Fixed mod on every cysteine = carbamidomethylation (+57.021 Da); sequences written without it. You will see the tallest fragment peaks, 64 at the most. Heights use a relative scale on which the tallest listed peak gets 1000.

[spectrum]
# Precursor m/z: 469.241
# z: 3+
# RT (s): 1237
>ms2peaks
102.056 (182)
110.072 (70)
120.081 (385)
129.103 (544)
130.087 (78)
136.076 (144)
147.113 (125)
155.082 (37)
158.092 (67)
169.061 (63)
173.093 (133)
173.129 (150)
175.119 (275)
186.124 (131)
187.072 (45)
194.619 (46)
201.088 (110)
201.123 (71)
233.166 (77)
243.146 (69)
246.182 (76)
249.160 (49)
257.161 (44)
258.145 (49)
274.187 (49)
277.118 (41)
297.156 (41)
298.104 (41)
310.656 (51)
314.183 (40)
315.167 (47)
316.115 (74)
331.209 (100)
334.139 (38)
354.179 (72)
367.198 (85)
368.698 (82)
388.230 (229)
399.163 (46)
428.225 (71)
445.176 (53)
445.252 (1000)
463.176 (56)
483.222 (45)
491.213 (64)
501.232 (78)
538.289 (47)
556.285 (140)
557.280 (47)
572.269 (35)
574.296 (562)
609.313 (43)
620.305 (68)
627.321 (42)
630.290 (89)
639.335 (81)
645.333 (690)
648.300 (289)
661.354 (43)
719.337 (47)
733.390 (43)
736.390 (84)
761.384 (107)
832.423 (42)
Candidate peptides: {"GKEGEFIAEGGGVR": 0.99}
Matched intensity: 70%
Cleavages seen: 11 of 13
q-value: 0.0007
Observed mass: 1404.701 Da
Termini: one end was not made by the enzyme
Order taken from the database: G1-K2, G4-E5
Labelled peaks:
102.056 → immonium E
120.081 → immonium F
158.092 → y1-17
169.061 → int EG-18
173.093 → int AE-28
175.119 → y1
186.124 → b2
187.072 → int EG
194.619 → y4^2+
201.088 → int AE
257.161 → y2-17
258.145 → int KE
274.187 → y2
277.118 → int EF
297.156 → b3-18
298.104 → int EGE-18
314.183 → y3-17
315.167 → b3
316.115 → int EGE
331.209 → y3
334.139 → int GEF
354.179 → b4-18
388.230 → y4
428.225 → y5-17
445.252 → y5
483.222 → b5-18
501.232 → b5
556.285 → y6-18
574.296 → y6
620.305 → a6
627.321 → y7-18
630.290 → b6-18
645.333 → y7
648.300 → b6
733.390 → a7
761.384 → b7
832.423 → b8

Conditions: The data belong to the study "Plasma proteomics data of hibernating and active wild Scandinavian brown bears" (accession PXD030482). Species: Ursus arctos arctos. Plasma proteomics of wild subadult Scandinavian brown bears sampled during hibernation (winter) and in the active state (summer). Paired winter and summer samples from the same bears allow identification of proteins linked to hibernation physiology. Digestion was done with trypsin. The peptide ions were fragmented by HCD; the mass spectrometer was Q Exactive HF.